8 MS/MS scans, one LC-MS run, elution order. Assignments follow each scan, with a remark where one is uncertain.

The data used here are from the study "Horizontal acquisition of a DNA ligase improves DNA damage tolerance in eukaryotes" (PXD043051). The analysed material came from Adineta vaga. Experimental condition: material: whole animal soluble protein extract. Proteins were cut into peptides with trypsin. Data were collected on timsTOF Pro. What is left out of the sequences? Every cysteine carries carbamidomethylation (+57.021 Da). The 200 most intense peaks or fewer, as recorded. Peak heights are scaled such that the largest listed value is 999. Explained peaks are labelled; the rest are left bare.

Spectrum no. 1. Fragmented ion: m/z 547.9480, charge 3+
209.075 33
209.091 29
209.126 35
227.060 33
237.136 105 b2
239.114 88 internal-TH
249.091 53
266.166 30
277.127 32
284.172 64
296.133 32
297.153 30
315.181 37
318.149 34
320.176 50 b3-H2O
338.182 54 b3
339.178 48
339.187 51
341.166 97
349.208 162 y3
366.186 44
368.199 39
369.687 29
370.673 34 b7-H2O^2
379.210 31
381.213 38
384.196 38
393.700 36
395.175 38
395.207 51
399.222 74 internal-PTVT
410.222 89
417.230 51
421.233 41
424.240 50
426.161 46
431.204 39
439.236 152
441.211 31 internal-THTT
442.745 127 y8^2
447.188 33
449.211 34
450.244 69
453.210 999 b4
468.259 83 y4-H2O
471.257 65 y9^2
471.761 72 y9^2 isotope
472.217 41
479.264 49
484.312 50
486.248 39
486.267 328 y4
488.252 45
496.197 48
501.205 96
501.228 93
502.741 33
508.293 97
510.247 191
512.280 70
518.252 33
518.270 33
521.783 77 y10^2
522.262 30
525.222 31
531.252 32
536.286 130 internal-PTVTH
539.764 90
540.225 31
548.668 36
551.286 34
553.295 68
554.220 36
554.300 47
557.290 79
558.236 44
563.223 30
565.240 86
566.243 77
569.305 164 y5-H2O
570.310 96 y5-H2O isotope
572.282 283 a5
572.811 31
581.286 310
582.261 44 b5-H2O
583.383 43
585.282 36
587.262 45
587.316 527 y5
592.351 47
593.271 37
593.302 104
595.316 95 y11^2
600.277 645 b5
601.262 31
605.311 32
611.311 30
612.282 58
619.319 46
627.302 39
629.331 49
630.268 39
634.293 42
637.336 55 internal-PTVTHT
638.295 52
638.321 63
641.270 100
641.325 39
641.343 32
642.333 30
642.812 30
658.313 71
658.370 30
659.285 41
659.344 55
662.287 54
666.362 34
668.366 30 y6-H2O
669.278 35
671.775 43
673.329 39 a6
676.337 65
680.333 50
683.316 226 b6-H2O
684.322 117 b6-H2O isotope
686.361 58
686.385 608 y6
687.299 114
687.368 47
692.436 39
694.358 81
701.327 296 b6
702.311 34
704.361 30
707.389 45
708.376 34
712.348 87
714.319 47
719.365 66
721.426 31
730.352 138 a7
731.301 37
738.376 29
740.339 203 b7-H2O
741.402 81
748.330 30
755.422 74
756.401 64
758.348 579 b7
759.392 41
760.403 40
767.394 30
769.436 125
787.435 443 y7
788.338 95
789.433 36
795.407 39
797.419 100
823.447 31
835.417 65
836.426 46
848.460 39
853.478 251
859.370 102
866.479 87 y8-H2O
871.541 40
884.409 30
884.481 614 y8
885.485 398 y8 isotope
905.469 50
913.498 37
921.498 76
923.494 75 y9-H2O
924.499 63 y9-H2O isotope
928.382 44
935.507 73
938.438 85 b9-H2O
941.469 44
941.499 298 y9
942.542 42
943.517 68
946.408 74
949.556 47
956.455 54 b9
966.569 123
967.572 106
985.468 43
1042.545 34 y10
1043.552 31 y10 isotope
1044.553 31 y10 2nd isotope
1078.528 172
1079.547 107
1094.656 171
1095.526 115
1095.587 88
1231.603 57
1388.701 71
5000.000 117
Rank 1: HVTDFTGPTVTHTTK
Posterior probability: 99%
Mods: none | Intensity explained: 50%

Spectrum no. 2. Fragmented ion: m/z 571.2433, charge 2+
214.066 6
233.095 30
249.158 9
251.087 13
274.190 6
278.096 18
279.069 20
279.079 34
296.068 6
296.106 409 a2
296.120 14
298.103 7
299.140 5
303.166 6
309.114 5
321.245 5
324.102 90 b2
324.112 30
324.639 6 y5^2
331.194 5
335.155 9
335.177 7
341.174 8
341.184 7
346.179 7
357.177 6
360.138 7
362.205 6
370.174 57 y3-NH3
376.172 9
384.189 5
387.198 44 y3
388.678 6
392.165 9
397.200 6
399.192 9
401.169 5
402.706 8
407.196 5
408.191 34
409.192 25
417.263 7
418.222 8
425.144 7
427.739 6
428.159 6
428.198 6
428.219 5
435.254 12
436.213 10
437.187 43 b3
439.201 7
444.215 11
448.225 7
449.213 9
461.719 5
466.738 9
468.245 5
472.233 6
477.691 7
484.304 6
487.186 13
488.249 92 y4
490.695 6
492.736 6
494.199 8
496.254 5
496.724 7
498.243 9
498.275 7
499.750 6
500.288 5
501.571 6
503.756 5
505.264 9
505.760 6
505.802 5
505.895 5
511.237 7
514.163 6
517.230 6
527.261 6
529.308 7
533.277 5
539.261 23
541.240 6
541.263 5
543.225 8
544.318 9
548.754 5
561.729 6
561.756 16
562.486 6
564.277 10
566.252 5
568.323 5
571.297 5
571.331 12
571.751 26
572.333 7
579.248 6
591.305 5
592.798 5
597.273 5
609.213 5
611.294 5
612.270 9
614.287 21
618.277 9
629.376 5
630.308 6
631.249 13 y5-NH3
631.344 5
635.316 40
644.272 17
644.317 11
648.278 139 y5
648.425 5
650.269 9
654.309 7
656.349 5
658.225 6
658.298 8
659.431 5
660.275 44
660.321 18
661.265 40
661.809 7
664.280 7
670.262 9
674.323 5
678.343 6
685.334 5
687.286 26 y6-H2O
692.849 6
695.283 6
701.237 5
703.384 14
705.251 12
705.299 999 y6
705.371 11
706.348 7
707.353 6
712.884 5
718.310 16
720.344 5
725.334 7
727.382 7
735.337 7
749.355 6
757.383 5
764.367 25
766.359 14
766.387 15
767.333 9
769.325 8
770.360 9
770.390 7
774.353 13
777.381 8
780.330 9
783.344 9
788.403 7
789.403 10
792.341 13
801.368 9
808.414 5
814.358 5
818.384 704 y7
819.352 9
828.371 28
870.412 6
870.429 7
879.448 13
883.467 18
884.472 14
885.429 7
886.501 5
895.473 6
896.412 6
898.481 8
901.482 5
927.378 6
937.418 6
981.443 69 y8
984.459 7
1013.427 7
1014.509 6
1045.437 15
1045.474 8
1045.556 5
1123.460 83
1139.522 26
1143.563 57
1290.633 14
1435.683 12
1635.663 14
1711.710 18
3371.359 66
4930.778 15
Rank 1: CYIGCTPDR
Posterior probability: 99%
Mods: only the fixed ones | Intensity explained: 58%

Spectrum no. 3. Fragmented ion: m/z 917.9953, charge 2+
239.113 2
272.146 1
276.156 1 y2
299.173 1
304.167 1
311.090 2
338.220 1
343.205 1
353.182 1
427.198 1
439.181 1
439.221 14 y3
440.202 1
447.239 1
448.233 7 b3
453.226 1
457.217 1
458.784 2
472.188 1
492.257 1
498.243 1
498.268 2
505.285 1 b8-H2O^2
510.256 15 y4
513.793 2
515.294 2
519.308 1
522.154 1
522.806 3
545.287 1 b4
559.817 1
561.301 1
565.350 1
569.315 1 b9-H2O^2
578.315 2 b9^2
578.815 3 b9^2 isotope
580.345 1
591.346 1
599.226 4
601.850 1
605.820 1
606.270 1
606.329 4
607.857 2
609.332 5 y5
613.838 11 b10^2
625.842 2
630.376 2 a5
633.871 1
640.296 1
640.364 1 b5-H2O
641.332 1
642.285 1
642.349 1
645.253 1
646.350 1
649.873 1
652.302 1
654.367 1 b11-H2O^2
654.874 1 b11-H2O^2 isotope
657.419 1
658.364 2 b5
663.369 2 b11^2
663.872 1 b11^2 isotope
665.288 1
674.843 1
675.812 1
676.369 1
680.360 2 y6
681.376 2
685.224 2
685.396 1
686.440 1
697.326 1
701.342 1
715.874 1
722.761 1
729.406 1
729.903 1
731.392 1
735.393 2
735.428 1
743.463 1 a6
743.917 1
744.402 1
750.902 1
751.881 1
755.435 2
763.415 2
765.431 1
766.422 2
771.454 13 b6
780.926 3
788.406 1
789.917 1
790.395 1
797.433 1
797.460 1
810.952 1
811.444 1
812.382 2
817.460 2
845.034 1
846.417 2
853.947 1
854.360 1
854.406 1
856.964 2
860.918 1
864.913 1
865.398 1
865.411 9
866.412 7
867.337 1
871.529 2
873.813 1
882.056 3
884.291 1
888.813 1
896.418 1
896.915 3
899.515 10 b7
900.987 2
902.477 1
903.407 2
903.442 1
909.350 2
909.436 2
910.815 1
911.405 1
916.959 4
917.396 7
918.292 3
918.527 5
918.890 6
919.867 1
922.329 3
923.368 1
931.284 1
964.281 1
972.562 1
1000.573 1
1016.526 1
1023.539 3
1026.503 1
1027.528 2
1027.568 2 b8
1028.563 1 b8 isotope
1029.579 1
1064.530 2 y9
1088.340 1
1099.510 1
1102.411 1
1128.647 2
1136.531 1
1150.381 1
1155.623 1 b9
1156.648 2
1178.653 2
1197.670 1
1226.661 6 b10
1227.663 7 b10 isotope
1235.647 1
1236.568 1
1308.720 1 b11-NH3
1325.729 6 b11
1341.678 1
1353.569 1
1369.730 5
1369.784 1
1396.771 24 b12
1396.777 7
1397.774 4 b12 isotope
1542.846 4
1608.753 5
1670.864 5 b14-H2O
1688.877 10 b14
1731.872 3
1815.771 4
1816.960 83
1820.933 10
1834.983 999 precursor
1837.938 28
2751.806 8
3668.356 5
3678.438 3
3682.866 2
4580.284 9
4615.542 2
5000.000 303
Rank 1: QYRPLLQQQAVAYEK
Posterior probability: 90%
Mods: none | Intensity explained: 62%

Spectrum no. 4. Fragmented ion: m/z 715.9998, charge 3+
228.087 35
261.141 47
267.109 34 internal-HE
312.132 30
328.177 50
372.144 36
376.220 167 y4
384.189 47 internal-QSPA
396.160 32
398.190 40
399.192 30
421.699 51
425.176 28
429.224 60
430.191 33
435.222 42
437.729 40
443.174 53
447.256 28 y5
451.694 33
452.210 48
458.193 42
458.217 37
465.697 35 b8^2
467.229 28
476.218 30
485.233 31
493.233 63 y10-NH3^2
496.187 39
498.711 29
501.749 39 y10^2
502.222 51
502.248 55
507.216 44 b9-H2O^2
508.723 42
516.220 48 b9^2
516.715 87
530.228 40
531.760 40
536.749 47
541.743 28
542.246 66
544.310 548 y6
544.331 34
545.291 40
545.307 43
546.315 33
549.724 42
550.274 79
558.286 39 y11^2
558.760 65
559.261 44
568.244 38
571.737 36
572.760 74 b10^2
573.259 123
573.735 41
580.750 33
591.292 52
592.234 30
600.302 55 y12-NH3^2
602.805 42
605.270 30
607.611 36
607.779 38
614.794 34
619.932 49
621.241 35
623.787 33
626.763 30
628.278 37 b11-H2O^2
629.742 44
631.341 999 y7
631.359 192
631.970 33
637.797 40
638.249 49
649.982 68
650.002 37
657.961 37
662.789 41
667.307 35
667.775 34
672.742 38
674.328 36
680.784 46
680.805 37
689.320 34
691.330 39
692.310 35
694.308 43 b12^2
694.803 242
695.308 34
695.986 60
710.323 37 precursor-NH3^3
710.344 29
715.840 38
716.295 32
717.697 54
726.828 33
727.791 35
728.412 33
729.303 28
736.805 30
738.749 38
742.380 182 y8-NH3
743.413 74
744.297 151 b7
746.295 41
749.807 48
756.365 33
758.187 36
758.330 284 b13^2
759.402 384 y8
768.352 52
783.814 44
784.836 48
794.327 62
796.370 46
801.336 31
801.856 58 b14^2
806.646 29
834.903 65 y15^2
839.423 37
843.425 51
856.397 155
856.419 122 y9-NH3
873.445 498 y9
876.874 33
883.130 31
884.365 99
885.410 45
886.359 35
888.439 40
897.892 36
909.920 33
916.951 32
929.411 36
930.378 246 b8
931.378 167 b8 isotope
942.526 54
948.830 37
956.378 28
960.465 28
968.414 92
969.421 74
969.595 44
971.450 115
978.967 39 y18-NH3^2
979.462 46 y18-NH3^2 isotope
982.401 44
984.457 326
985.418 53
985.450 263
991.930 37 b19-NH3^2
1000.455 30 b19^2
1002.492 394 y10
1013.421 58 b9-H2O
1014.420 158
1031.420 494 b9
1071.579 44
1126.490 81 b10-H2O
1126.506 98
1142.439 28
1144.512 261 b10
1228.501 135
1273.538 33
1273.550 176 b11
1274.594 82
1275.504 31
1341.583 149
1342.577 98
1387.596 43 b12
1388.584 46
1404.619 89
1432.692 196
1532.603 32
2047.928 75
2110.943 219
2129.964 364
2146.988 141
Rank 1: GDGTFHEWTIENQSPATGAK
Posterior probability: 99%
Mods: none | Intensity explained: 42%

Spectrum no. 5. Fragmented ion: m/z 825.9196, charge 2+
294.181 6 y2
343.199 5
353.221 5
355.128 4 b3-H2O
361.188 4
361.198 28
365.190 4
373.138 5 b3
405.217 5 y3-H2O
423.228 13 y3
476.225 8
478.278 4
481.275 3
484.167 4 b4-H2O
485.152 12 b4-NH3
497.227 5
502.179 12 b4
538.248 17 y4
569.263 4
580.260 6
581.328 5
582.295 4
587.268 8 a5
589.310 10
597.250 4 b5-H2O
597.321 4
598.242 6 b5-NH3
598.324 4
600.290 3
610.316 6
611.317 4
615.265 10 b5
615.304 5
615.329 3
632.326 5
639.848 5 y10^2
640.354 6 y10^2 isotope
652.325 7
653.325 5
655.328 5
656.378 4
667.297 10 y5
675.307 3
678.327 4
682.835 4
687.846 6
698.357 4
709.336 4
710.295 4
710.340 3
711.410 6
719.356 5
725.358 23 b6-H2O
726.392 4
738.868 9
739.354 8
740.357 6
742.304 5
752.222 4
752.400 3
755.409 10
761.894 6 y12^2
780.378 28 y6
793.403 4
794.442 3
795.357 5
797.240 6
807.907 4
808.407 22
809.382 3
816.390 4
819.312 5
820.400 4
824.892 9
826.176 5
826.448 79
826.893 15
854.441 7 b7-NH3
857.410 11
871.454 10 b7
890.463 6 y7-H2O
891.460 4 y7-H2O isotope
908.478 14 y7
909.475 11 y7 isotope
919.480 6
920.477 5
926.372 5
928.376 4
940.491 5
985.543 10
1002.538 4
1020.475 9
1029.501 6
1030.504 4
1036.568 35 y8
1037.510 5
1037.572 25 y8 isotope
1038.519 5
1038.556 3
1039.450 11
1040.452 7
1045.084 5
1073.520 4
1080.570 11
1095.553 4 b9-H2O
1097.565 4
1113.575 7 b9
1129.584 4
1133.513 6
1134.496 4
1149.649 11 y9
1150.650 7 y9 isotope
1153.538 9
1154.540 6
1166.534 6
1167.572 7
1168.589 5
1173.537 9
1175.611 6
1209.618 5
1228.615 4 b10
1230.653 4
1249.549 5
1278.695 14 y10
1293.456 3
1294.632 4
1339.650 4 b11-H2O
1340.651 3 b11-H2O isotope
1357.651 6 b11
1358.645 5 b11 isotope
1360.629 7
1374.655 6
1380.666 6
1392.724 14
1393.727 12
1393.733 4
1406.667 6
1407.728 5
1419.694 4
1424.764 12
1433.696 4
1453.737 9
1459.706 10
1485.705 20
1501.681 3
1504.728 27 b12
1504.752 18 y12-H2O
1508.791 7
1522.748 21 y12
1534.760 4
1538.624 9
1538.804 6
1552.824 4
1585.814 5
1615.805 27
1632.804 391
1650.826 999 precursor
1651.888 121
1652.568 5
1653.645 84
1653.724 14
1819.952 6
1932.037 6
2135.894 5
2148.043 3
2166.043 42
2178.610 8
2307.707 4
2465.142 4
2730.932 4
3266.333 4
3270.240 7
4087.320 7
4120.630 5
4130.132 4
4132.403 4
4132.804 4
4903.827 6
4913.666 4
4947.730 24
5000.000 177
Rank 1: QEDELKKLEDEFK
Posterior probability: 90%
Mods: none | Intensity explained: 45%

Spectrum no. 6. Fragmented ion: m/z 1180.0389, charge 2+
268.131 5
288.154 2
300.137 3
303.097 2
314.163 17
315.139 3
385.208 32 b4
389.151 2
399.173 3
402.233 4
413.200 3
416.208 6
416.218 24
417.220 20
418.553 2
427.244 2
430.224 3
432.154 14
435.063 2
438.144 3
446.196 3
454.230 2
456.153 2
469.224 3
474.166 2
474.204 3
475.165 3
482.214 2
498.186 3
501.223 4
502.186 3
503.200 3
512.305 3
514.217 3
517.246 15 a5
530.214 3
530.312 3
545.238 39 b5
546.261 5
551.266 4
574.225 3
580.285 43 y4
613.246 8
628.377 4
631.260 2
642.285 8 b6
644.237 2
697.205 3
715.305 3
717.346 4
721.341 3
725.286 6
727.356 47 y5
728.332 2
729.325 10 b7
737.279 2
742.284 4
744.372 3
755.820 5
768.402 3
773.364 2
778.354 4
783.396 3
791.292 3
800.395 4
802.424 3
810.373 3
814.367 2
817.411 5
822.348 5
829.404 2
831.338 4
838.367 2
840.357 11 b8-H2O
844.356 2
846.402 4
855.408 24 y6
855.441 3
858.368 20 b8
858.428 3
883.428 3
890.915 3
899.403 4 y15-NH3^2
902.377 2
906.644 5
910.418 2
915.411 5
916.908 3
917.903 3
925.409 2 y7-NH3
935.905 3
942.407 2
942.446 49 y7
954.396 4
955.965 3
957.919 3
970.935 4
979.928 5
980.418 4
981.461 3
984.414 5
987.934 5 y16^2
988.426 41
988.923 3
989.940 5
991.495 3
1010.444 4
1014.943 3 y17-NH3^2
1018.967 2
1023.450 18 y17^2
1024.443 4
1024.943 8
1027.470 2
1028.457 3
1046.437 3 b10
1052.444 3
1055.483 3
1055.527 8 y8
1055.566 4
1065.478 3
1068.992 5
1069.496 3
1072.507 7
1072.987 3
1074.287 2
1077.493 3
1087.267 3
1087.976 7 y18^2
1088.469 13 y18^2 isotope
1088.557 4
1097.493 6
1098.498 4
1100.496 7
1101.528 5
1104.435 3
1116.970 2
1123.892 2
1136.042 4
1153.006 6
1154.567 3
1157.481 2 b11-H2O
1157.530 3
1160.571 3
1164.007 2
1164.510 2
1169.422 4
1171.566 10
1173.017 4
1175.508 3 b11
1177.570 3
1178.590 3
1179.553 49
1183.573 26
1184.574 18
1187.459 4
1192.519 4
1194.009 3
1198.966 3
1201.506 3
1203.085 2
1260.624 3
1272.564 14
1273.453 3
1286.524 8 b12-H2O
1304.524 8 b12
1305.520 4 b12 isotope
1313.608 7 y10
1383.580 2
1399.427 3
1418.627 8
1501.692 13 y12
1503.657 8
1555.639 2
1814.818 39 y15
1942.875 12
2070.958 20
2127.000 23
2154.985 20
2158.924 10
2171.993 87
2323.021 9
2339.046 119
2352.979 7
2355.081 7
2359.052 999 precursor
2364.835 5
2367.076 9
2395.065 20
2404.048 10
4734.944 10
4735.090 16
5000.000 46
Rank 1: AIEACPSESTEELSQFYQNR
Posterior probability: 90%
Mods: only the fixed ones | Intensity explained: 56%

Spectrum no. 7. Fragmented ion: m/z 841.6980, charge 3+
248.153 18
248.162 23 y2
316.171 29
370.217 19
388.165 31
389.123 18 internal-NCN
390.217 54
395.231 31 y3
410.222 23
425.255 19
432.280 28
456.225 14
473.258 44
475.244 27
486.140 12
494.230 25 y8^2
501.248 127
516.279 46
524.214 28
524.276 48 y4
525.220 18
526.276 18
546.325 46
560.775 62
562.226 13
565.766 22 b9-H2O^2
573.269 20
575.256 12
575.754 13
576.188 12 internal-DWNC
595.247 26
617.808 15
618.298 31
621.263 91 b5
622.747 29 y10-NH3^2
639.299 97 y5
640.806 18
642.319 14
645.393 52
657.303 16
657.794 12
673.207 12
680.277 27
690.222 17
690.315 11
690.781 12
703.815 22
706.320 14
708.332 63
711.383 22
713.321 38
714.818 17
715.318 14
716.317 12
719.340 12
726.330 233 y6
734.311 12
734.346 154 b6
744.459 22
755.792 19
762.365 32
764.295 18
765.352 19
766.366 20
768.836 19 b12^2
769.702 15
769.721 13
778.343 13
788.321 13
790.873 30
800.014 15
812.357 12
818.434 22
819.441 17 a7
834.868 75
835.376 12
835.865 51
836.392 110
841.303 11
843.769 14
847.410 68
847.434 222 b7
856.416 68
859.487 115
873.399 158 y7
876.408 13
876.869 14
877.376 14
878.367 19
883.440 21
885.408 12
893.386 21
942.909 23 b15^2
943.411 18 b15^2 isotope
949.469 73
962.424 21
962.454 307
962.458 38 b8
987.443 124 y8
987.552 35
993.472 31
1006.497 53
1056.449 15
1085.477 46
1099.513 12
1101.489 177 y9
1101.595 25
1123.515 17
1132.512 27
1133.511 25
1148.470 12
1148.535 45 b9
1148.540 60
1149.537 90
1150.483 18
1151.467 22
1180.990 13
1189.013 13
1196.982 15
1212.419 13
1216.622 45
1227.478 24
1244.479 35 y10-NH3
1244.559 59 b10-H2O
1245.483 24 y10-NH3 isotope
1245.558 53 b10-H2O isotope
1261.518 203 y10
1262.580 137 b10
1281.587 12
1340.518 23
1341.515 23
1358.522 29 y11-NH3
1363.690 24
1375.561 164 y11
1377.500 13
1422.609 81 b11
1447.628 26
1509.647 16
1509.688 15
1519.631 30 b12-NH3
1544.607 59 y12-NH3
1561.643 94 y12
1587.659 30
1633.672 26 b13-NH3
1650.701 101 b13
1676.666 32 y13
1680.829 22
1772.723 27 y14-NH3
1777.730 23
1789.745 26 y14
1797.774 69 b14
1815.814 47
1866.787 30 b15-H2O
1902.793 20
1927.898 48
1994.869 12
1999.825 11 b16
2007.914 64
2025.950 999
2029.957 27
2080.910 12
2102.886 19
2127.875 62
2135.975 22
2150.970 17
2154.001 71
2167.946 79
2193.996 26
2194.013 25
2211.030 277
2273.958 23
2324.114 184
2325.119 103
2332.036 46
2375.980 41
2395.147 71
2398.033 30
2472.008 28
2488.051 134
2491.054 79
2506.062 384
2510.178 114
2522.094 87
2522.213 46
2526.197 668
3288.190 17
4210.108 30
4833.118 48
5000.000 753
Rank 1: GDRYELLDWNCNNFSDEFTK
Posterior probability: 99%
Mods: only the fixed ones | Intensity explained: 27%

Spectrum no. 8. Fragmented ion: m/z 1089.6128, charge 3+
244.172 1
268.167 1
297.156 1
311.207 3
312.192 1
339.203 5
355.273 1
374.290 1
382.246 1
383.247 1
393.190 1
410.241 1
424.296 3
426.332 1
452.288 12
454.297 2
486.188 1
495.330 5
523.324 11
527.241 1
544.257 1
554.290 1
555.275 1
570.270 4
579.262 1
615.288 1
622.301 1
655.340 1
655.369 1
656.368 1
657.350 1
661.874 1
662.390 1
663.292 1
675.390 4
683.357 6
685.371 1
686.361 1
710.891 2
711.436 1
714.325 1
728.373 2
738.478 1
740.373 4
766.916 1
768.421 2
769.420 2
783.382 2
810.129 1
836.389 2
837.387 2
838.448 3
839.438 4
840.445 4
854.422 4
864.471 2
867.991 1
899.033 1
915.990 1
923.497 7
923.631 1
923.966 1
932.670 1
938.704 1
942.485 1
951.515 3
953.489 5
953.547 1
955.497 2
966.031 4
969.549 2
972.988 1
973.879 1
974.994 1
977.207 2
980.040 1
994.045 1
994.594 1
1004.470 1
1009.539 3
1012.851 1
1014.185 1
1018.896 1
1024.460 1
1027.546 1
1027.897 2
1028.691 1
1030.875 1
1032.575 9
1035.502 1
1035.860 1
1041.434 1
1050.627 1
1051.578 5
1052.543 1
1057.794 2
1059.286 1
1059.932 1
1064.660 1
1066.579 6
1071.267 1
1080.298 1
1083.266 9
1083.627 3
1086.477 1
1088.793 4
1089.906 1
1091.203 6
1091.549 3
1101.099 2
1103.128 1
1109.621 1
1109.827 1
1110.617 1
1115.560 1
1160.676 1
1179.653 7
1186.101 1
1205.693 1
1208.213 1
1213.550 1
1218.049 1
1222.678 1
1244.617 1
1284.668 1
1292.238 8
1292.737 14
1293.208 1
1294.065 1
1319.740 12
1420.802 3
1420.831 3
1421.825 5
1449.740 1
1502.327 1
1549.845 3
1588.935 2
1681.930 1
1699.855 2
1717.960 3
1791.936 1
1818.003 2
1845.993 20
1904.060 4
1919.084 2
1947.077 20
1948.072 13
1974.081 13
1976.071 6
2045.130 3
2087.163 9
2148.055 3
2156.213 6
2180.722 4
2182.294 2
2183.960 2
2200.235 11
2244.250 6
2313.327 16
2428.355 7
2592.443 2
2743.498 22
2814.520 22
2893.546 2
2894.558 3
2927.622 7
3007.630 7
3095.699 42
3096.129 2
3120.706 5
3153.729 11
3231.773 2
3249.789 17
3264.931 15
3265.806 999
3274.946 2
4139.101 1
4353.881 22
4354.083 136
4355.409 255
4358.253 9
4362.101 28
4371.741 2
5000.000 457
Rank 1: no reliable match